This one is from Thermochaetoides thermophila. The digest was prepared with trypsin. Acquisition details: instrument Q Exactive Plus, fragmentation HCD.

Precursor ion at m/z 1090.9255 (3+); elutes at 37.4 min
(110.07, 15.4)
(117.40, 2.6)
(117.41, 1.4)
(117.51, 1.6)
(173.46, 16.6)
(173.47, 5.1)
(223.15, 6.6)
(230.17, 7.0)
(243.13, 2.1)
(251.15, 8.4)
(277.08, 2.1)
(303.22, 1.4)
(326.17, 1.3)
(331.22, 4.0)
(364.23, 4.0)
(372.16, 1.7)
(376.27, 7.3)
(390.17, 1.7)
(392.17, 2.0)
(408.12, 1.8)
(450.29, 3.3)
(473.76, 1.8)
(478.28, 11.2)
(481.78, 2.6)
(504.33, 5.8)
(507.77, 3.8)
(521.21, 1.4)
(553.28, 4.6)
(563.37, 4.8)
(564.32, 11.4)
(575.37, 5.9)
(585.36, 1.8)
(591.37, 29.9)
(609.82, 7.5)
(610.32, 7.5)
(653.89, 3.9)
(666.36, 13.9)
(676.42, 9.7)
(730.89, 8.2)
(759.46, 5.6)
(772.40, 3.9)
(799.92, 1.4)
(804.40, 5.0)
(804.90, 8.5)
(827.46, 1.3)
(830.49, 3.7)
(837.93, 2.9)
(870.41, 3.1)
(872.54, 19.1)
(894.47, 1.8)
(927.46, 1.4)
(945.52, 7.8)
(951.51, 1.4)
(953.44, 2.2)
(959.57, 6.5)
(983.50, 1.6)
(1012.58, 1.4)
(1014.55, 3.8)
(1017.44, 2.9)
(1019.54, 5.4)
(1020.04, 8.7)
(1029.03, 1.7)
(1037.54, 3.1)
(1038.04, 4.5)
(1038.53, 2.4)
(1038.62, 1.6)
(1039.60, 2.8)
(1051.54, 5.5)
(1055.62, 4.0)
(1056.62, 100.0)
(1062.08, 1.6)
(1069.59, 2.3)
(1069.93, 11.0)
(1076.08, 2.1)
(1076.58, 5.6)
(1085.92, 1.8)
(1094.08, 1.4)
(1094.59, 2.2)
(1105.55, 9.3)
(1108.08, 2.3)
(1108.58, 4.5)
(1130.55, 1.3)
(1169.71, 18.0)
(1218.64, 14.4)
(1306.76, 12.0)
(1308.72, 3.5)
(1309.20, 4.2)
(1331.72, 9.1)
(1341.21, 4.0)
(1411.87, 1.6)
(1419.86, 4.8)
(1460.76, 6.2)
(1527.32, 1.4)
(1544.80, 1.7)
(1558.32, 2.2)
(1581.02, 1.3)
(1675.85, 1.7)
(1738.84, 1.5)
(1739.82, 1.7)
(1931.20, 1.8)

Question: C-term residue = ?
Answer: Lysine (K)

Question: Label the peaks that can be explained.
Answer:
imm. H	110.07
internal LH-CO	223.15
tag ion	230.17
internal LE	243.13
internal LH	251.15
internal EM[Oxidation]	277.08
a1	303.22
b1	331.22
internal ILH	364.23
internal LEM[Oxidation]-H2O	372.16
y1	376.27
internal LEM[Oxidation]	390.17
internal M[Oxidation]MI	392.17
internal EM[Oxidation]M	408.12
a2	450.29
b2	478.28
y2	504.33
internal LEM[Oxidation]M	521.21
a3	563.37
y3	575.37
y9^2	585.36
b3	591.37
y10^2	653.89
y4	676.42
b5	759.46
b6	830.49
y6	872.54
b7	945.52
y7	959.57
y8-NH3	1039.60
b16^2	1051.54
y8	1056.62
p-CH4SO^3	1069.59
b8	1105.55
b17^2	1108.08
b17^2 isotope	1108.58
y9	1169.71
b9	1218.64
y10	1306.76
b10	1331.72
y11	1419.86
b11	1460.76
b13	1738.84

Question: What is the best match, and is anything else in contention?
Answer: [TMT6plex]-TFLPAADC[Carbamidomethyl]LLEM[Oxidation]MILHLPSPVTAQK[TMT6plex]
Probability correct: 0.85
Lower-ranked matches: [TMT6plex]-TFLPAADC[Carbamidomethyl]LLEMM[Oxidation]ILHLPSPVTAQK[TMT6plex] 0.10

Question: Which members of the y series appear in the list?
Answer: y1, y2, y3, y4, y6, y7, y8, y9, y10 and y11.

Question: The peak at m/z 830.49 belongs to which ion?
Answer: m/z 830.49 is labelled b6, which refers to the first 6 residues (TFLPAA), charge 1+.